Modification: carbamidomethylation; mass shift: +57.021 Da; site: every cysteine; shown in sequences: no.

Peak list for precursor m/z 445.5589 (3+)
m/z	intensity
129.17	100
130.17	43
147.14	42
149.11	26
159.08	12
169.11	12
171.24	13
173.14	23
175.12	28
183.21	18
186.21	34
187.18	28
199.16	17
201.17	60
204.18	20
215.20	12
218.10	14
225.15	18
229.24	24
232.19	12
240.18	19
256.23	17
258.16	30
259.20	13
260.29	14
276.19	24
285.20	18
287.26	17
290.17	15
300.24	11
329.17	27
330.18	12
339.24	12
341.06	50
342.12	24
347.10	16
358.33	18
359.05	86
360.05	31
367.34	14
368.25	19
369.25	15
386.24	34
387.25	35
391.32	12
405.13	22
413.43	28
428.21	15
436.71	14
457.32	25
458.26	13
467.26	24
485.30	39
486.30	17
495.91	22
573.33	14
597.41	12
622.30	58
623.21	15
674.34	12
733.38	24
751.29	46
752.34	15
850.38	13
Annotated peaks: 129.17 (y1-H2O) | 147.14 (y1) | 169.11 (b2-NH3) | 186.21 (b2) | 276.19 (y2) | 287.26 (b3) | 368.25 (b4-H2O) | 386.24 (b4) | 387.25 (y3-H2O) | 405.13 (y3) | 485.30 (b5) | 486.30 (b5 isotope) | 622.30 (y5) | 623.21 (y5 isotope) | 751.29 (y6) | 752.34 (y6 isotope) | 850.38 (y7)
Peptide call: GKTVVVEGCEEK 0.99
Modifications: only the fixed ones; Elemental formula: C55H95N15O21S; Monoisotopic mass: 1333.6548 Da; Explained intensity: 35%; Bonds covered: 9 of 11; From protein: Putative selenoprotein YdfZ (ydfZ, P64465); Location: 44-55; Precursor neutral mass: 1333.655 Da

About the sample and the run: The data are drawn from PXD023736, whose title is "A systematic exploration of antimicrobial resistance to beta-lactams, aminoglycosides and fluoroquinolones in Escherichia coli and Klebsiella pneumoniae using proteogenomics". The sample under study is from Escherichia coli. Conditions of this sample: material: cell pellet; medium: Mueller-Hinton II broth; time: overnight culture. Proteolysis was carried out with trypsin. MS/MS on Orbitrap Fusion Lumos, fragmentation by HCD. Fragments were measured at unit resolution, so match them within 0.5 m/z.